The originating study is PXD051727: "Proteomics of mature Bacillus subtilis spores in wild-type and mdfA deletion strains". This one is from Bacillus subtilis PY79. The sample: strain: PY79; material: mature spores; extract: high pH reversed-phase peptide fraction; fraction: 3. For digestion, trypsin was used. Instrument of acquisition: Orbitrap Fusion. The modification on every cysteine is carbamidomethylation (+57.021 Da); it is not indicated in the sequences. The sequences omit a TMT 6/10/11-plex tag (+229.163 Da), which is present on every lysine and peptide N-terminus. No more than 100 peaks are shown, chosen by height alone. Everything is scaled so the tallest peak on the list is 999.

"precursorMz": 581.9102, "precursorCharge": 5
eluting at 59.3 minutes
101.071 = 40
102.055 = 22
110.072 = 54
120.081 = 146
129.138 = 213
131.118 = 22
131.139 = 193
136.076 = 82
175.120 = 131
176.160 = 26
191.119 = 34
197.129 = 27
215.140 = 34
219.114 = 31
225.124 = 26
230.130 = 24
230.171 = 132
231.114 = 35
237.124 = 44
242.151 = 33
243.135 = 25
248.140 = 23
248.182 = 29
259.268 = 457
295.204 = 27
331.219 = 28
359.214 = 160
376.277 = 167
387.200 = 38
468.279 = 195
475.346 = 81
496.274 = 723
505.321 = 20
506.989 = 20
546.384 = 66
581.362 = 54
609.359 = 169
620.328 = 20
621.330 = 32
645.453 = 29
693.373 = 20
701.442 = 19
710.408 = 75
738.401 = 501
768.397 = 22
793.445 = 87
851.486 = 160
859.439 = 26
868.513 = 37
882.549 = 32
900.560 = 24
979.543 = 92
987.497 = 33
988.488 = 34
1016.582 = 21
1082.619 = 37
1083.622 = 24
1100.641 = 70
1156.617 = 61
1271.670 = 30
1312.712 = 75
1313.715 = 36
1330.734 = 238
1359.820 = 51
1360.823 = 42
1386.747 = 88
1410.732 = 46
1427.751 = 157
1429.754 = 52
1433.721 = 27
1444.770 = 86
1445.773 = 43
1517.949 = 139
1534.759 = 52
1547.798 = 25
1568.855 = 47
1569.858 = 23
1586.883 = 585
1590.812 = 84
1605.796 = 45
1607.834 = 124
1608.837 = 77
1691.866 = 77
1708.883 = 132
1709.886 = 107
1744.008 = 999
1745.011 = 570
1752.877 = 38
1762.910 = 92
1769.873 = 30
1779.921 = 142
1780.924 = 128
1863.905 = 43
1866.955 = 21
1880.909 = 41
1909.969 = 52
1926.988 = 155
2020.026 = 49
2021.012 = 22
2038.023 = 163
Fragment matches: b2 = 496.27, b4 = 738.40, y9 = 1330.73, reporter ion = 129.14, a2 = 468.28, reporter ion = 131.14, b3 = 609.36, y15-NH3 = 2038.02, b1 = 359.21, b5 = 851.49, y10-NH3 = 1427.75, y14 = 1926.99, imm F = 120.08, y13 = 1779.92, tag ion = 230.17, y12 = 1708.88, y1 = 175.12, y13 isotope = 1780.92, y11 = 1607.83, y12 isotope = 1709.89, b6 = 979.54, y13-NH3 = 1762.91, y10 = 1444.77, y11-NH3 = 1590.81, imm Y = 136.08, y12-NH3 = 1691.87, y11 isotope = 1608.84, a4 = 710.41, y9-H2O = 1312.71, y7 = 1100.64, imm H = 110.07, y14-NH3 = 1909.97, y10 isotope = 1445.77, imm Q = 101.07, y3 = 387.20, y9-H2O isotope = 1313.72, int(IE-CO) = 215.14, int(FA-CO) = 191.12, int(LQ) = 242.15, y5-H2O = 882.55, int(FA) = 219.11, a1 = 331.22, int(IE-H2O) = 225.12, int(IE) = 243.14, y5 = 900.56, imm E = 102.06
Candidate sequences:
* EHIELQFATYNTEAEKRPDR (confidence 0.99)
Molecular formula: C122[13C]8H203N33[15N]2O40
Monoisotopic mass: 2904.5136 Da
Precursor mass error: +0.4 ppm
Share of listed intensity explained: 54%
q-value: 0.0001
Protein: NADH dehydrogenase-like protein YumB (yumB, O05267)
Position in protein: 139-158
Species: Bacillus subtilis
Order not shown by the fragments: T12-E13, A14-E15, K16-R17, P18-D19